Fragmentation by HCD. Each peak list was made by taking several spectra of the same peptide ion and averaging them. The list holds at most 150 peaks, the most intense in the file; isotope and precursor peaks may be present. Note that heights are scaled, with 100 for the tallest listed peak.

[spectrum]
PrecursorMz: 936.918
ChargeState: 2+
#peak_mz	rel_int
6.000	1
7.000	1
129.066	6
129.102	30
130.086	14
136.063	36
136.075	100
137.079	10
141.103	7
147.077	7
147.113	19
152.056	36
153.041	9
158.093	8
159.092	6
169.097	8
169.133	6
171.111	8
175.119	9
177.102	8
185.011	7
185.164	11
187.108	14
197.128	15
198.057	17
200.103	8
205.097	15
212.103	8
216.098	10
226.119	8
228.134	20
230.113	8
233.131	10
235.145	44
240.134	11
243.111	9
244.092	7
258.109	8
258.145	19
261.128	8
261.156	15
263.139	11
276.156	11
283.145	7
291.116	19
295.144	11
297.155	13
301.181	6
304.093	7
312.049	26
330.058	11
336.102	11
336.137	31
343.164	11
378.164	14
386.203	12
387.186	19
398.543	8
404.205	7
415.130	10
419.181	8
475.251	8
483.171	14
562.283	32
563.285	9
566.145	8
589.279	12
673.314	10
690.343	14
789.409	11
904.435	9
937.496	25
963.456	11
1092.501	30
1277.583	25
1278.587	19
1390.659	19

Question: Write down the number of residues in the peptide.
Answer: 17 residues in total.

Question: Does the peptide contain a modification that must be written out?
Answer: Yes, report oxidation on M4.

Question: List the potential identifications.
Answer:
* FGMM[Oxidation]LGQGMDVQSAQEK: confident

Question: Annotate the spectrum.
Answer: 129.102 (y1-H2O); 130.086 (y1-NH3); 147.113 (y1); 177.102 (a2); 205.097 (b2); 243.111 (int(GQG)); 258.145 (y2-H2O); 276.156 (y2); 304.093 (int(GMD)); 336.102 (int(GMM[Oxidation])); 336.137 (b3); 343.164 (int(DVQ)); 386.203 (y3-H2O); 387.186 (y3-NH3); 419.181 (b4-CH4SO); 475.251 (y4); 483.171 (b4); 562.283 (y5); 563.285 (y5 M+1); 589.279 (b6-CH4SO); 673.314 (y6-NH3); 690.343 (y6); 789.409 (y7); 904.435 (y8); 1092.501 (y10); 1277.583 (y12); 1278.587 (y12 M+1); 1390.659 (y13)

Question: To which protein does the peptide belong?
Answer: Glycerol-3-phosphate dehydrogenase [NAD(P)+] (gpsA, P0A6S7), residues 263 to 279.

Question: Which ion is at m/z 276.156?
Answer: For m/z 276.156, the assignment is y2: the last 2 residues (EK), charge 1+.

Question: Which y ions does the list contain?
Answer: y1, y2, y4, y5, y6, y7, y8, y10, y12 and y13.

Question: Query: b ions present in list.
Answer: b2, b3 and b4.